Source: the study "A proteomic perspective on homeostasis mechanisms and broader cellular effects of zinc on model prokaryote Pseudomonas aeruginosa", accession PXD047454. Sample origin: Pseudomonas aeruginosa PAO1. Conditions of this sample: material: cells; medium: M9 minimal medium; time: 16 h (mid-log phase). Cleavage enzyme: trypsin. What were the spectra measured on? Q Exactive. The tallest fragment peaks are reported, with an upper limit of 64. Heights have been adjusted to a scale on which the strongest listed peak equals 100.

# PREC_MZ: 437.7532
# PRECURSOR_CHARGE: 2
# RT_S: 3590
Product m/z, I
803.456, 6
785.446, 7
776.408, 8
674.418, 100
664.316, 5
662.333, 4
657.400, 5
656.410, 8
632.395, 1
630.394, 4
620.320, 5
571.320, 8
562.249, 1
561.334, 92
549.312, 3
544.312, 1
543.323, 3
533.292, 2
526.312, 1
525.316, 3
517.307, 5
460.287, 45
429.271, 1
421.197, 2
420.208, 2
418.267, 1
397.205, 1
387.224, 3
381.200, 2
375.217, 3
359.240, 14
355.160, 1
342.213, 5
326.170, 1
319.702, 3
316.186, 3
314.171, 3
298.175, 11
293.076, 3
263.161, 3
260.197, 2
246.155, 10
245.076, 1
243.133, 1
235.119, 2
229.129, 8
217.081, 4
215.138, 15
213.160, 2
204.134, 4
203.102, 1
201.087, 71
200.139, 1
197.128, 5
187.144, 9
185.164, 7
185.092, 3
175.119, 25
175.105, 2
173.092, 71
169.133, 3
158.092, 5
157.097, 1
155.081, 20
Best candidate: AELTTLAR
Match confidence: good
Formula: C37H67N11O13
Calculated monoisotopic mass: 873.4920 Da
Error: -0.2 ppm
Annotated peaks: y1-NH3 158.09, a2 173.09, TT-CO internal 175.11, y1 175.12, TT-H2O internal 185.09, LT-CO internal 187.14, LT-H2O internal 197.13, b2 201.09, TT internal 203.10, LT internal 215.14, y2-NH3 229.13, EL internal 243.13, y2 246.16, LTT-H2O internal 298.18, b3 314.17, LTT internal 316.19, y3-NH3 342.21, y3 359.24, TTLA internal 387.22, b4-H2O 397.21, LTTL internal 429.27, y4 460.29, y5-H2O 543.32, y5-NH3 544.31, y5 561.33, y6-H2O 656.41, y6 674.42, y7-H2O 785.45, y7 803.46